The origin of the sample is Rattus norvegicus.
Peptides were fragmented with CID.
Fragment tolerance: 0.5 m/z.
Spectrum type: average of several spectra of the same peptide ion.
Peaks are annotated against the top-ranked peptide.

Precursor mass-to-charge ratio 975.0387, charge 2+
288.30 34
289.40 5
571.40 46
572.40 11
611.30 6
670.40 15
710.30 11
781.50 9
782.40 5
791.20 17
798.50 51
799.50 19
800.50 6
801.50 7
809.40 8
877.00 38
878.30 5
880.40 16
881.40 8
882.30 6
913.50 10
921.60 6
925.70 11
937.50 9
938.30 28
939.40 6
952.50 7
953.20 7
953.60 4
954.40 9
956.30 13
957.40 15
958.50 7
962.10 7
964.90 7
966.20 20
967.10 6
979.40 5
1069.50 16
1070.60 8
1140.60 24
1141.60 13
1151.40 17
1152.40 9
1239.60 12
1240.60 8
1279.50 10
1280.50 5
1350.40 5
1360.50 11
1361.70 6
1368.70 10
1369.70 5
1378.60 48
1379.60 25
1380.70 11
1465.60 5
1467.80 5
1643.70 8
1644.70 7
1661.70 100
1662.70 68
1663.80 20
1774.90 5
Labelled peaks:
  288.30 y2
  571.40 y5
  670.40 y6
  798.50 y7
  913.50 y8
  1069.50 y10
  1140.60 y11
  1239.60 y12
  1368.70 y13
  1467.80 y14
  877.00 y17 2+
  925.70 y18 2+
  710.30 b7
  809.40 b8
  880.40 b9
  979.40 b10
  1151.40 b12
  1279.50 b13
  1378.60 b14
  1661.70 b17
  1774.90 b18
  952.50 y9-H2O
  611.30 y12-H2O 2+
  1360.50 b14-H2O
  1643.70 b17-H2O
  781.50 a8 or y7-NH3
  791.20 y15 2+ or b8-H2O
  966.20 prec-H2O 2+
  572.40 y5 M+1
  799.50 y7 M+1
  881.40 b9 M+1
  1070.60 y10 M+1
  1141.60 y11 M+1
  1152.40 b12 M+1
  1240.60 y12 M+1
  1280.50 b13 M+1
  1369.70 y13 M+1
  1379.60 b14 M+1
  1662.70 b17 M+1
Shortlist:
  VPGDIVEVAVGDKVPADLR	weak
  VPGDIVEVAVGDKVPADIR	weak